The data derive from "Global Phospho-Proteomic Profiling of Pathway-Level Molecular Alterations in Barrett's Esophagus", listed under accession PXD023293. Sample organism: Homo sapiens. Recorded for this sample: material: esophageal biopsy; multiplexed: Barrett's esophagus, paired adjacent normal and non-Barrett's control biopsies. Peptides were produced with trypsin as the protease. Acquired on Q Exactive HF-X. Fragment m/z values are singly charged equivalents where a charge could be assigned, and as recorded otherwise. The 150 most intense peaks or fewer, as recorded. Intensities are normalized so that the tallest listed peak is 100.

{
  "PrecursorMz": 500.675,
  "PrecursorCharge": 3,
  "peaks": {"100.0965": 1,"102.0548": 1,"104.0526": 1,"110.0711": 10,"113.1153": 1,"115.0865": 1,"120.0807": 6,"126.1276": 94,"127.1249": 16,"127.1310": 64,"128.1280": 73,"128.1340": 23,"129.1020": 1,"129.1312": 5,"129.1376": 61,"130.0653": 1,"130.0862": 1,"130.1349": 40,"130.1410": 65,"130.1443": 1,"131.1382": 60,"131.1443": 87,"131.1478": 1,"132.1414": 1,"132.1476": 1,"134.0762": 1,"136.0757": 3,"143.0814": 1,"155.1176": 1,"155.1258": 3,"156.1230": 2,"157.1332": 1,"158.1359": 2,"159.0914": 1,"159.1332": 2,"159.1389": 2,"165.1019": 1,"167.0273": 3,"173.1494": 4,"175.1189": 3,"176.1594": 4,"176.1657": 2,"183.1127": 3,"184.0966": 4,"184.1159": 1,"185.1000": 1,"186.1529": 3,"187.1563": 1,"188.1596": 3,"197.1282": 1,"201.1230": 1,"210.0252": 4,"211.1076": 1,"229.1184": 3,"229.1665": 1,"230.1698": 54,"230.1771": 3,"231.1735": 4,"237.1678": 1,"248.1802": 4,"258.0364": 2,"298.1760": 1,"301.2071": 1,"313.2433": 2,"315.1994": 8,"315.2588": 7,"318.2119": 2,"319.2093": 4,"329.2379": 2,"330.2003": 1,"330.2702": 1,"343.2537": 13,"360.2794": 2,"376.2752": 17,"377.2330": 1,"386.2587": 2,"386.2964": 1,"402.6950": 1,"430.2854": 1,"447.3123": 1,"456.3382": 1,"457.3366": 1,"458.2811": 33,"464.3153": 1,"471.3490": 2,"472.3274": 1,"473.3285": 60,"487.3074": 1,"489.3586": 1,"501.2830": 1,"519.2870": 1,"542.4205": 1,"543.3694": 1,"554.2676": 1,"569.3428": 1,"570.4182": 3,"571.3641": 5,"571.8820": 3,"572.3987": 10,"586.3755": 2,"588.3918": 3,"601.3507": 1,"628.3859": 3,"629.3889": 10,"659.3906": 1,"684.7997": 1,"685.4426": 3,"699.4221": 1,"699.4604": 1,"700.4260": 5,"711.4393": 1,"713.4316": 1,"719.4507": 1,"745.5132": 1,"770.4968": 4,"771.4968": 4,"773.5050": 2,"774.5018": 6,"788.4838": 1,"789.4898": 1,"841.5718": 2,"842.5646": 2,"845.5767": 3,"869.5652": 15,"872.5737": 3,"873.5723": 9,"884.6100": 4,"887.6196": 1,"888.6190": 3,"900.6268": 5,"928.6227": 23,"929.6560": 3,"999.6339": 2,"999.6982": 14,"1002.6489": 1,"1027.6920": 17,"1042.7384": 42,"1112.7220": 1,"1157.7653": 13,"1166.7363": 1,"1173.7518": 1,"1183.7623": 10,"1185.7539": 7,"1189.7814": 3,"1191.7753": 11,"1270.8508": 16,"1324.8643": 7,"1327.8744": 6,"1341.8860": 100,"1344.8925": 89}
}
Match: [TMT6plex]-LDLK[TMT6plex]VPK[TMT6plex]
Chance of being right: 0.99
Formula: C62[13C]12H129N12[15N]3O16; Monoisotopic mass: 1499.0055 Da; Matched intensity: 66%; Backbone bonds with an ion: 6 of 6; Source protein: Protein AHNAK2 (AHNAK2, Q8IVF2); Organism: Homo sapiens; Order not fixed by the main ion series: none
Labelled peaks:
376.28 y1 +K[TMT6plex]
473.33 y2 +P
237.17 y2^2
572.40 y3 +V
929.66 y4 +K[TMT6plex]
1042.74 y5 +L
1157.77 y6 +D
343.25 b1 +[TMT6plex]-L
458.28 b2 +D
571.36 b3 +L
928.62 b4 +K[TMT6plex]
1027.69 b5 +V
315.26 a1
430.29 a2
543.37 a3
900.63 a4
999.70 a5
570.42 int(LK[TMT6plex]V)
586.38 int(DLK[TMT6plex])
685.44 int(DLK[TMT6plex]V)
230.17 intact tag
126.13 reporter
127.12 reporter
127.13 reporter
128.13 reporter
128.13 reporter
129.13 reporter
129.14 reporter
130.13 reporter
130.14 reporter
130.14 reporter
131.14 reporter
131.14 reporter
131.15 reporter
132.14 reporter+i
132.15 reporter+i
231.17 intact tag+i